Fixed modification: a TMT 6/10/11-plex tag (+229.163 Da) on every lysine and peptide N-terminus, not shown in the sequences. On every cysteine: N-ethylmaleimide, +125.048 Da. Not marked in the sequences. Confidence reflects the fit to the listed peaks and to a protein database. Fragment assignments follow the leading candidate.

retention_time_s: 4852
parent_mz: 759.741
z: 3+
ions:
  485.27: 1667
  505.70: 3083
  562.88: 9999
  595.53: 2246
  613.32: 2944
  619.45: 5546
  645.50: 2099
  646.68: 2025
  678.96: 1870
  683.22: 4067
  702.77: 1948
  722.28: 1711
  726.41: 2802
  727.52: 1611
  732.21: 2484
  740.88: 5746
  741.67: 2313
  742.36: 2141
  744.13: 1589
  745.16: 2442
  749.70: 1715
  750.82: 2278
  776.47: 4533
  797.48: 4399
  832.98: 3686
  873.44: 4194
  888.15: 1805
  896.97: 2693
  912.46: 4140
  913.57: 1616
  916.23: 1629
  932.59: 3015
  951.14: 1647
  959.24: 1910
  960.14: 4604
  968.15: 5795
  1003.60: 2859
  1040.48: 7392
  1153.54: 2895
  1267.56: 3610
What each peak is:
485.27 → y(5)+
505.70 → b(6)++
562.88 → b(7)++
613.32 → y(6)+
619.45 → b(8)++
683.22 → b(9)++
702.77 → y(13)++
726.41 → y(7)+
727.52 → y(7)+ isotope
740.88 → b(10)++
742.36 → b(4)-H2O+
776.47 → b(11)++
797.48 → y(8)+
832.98 → b(12)++
873.44 → b(5)+
888.15 → b(13)-H2O++
896.97 → b(13)++
912.46 → y(9)+
913.57 → y(9)+ isotope
932.59 → b(14)++
968.15 → b(15)++
1003.60 → b(16)++
1040.48 → y(10)+
1153.54 → y(11)+
1267.56 → y(12)+
First choice: TQWDLHNIQDAIQAAAPR (secure, 99%)
Mods: only the fixed ones; Calculated mass: 2276.1865 Da; Share of listed intensity explained: 74%; Cleavages seen: 12 of 17; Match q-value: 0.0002; Order not fixed by the main ion series: T1-L5, P17-R18

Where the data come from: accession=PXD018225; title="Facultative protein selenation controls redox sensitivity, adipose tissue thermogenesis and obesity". Source species: Mus musculus. Proteolysis: trypsin. How were the spectra acquired? On LTQ Orbitrap Velos, using CID. Low-resolution MS/MS; allow 0.5 m/z on fragment masses.